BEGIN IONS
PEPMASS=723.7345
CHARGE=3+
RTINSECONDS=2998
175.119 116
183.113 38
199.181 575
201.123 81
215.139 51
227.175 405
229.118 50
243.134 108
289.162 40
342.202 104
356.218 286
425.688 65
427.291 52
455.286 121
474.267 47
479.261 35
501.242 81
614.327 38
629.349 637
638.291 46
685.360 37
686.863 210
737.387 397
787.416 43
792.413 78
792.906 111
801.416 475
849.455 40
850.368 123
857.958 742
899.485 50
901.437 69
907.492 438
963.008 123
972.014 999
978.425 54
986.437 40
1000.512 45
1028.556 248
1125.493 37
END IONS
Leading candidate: ILEVLQTN(+0.98)GRLTNLEVAER, very strong, 98%
PTMs: deamidation on N8
Molecular formula: C93H161N27O32
Calculated monoisotopic mass: 2168.1801 Da
Precursor mass error: +0.7 ppm
Share of listed intensity explained: 88%
Cleavages seen: 10 of 18
Species: Cupriavidus necator
Precursor neutral mass: 2168.182 Da
Fragment annotation:
* 175.12 = y1
* 474.27 = y4
* 629.35 = y11(2+)
* 686.86 = y12(2+)
* 737.39 = y13(2+)
* 801.42 = y14(2+)
* 857.96 = y15(2+)
* 907.49 = y16(2+)
* 972.01 = y17(2+)
* 1028.56 = y18(2+)
* 227.18 = b2
* 356.22 = b3
* 455.29 = b4
* 792.41 = y14-H2O(2+)
* 792.91 = y14-NH3(2+)
* 963.01 = y17-H2O(2+)
* 199.18 = a2
* 427.29 = a4
* 201.12 = int. EV-CO
* 215.14 = int. LT
* 229.12 = int. EV
* 243.13 = int. LE
* 342.20 = int. LEV

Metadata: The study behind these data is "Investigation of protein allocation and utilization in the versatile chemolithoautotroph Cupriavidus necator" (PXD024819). The sample was obtained from Cupriavidus necator H16. Sample conditions: strain: H16 (DSM 428); genome: GCA_000009285.2; material: whole cells; setting: chemostat steady state; medium: minimal medium, ammonium limitation (fructose carbon source); dilution rate: 0.20 per hour. The digesting enzyme was trypsin. Run on Q Exactive HF, fragmented with HCD.